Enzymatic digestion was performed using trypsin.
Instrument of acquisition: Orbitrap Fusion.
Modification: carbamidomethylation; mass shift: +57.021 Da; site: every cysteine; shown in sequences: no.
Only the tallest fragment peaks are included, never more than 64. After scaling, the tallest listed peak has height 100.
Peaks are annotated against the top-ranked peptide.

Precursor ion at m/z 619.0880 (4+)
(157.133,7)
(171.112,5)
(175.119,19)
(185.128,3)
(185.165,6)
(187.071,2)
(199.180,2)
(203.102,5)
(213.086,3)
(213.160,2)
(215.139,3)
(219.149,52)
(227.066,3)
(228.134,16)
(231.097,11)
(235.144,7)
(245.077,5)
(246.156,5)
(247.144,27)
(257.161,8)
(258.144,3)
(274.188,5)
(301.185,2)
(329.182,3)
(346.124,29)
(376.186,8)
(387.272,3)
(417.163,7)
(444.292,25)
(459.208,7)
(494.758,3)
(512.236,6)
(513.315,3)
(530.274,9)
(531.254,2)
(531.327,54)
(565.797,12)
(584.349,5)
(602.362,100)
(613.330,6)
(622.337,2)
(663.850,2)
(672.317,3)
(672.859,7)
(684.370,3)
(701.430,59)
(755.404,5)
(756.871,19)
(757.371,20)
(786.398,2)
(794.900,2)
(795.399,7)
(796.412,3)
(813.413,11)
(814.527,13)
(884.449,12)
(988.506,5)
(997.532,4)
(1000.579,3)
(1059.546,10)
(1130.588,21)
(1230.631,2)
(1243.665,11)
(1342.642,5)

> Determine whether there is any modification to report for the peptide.
No.

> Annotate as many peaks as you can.
175.119 y1 +R, 274.188 y2 +V, 387.272 y3 +L, 444.292 y4 +G, 531.327 y5 +S, 602.362 y6 +A, 701.430 y7 +V, 1000.579 y10 +DAL, 247.144 b2 +FV, 376.186 b3 +E, 988.506 b10, 494.758 b10 2+, 1059.546 b11 +A, 530.274 b11 2+, 1130.588 b12 +A, 565.797 b12 2+, 1243.665 b13 +I, 622.337 b13 2+, 672.859 b14 2+ +T, 794.900 b16 2+ +ED, 257.161 y2-NH3, 513.315 y5-H2O, 584.349 y6-H2O, 613.330 b13-H2O 2+, 663.850 b14-H2O 2+, 219.149 a2, 157.133 int AI-CO, 171.112 int VA, 185.128 int AI, 185.165 int LV-CO, 187.071 int DA, 203.102 int TE-CO, 213.086 int TE-H2O, 213.160 int LV, 215.139 int IT, 227.066 int ED-H2O, 231.097 int TE, 245.077 int ED, 258.144 int VAS, 329.182 int ASGL, 346.124 int TED, 417.163 int TEDA, 459.208 int ITED

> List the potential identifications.
#1 FVEAGKLDGAAAITEDALVASGLVR, probability 99%

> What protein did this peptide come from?
Large ribosomal subunit protein uL15 (rplO, Q5LW38, Ruegeria pomeroyi), residues 84 to 108.

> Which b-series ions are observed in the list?
b2, b3, b10, b11, b12, b13, b14 and b16.

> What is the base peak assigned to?
The peak at m/z 602.362 is assigned to y6, which represents the last 6 residues (ASGLVR), charge 1+.

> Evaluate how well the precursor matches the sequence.
Theoretical m/z = 619.0879, thus error = +0.2 ppm.